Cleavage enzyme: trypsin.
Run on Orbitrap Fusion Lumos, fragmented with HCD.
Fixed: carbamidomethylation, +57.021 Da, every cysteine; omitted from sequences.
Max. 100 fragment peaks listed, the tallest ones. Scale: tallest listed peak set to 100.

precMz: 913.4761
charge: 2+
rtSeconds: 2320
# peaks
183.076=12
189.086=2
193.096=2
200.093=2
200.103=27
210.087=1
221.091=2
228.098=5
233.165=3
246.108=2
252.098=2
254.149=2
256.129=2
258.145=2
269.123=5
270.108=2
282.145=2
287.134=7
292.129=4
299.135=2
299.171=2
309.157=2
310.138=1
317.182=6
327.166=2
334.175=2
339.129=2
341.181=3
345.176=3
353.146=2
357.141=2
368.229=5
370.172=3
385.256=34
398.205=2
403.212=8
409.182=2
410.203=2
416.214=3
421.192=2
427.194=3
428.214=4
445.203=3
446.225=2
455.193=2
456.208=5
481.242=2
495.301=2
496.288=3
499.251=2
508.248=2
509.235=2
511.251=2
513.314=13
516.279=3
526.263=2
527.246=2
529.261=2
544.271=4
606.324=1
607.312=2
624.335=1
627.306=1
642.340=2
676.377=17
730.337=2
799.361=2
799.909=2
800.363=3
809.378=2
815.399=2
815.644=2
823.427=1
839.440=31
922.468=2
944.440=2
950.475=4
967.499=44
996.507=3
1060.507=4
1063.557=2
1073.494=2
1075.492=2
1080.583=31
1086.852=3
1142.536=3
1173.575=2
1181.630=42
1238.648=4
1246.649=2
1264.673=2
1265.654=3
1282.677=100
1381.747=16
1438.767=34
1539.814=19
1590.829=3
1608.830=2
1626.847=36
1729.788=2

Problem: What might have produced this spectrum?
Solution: AQSTGVTTLQYYQPLR
Est. probability: 0.99
Lower-ranked matches: none close

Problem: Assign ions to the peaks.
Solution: 183.076 -> b2-NH3 | 189.086 -> ST internal | 200.103 -> b2 | 228.098 -> STG-H2O internal | 246.108 -> STG internal | 258.145 -> TGV internal | 269.123 -> b3-H2O | 270.108 -> b3-NH3 | 287.134 -> b3 | 292.129 -> QY internal | 345.176 -> STGV internal | 368.229 -> y3-NH3 | 370.172 -> b4-H2O | 385.256 -> y3 | 427.194 -> b5-H2O | 445.203 -> b5 | 455.193 -> QYY internal | 495.301 -> y4-H2O | 496.288 -> y4-NH3 | 513.314 -> y4 | 516.279 -> a6 | 526.263 -> b6-H2O | 527.246 -> b6-NH3 | 544.271 -> b6 | 627.306 -> b7-H2O | 676.377 -> y5 | 839.440 -> y6 | 950.475 -> y7-NH3 | 967.499 -> y7 | 1063.557 -> y8-NH3 | 1080.583 -> y8 | 1181.630 -> y9 | 1264.673 -> y10-H2O | 1265.654 -> y10-NH3 | 1282.677 -> y10 | 1381.747 -> y11 | 1438.767 -> y12 | 1539.814 -> y13 | 1608.830 -> y14-H2O | 1626.847 -> y14

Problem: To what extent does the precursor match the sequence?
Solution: Error in ppm: +0.3 (calculated m/z 913.4758).

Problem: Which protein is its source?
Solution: Protein PBN1 (CTHT_0022750, G0S4G7, Chaetomium thermophilum), residues 126 to 141.

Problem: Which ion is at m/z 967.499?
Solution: The peak at m/z 967.499 comes from y7, that is, the last 7 residues (QYYQPLR), charge 1+.

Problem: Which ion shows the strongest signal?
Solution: What appears at m/z 1282.677 is y10, namely the last 10 residues (TTLQYYQPLR), charge 1+.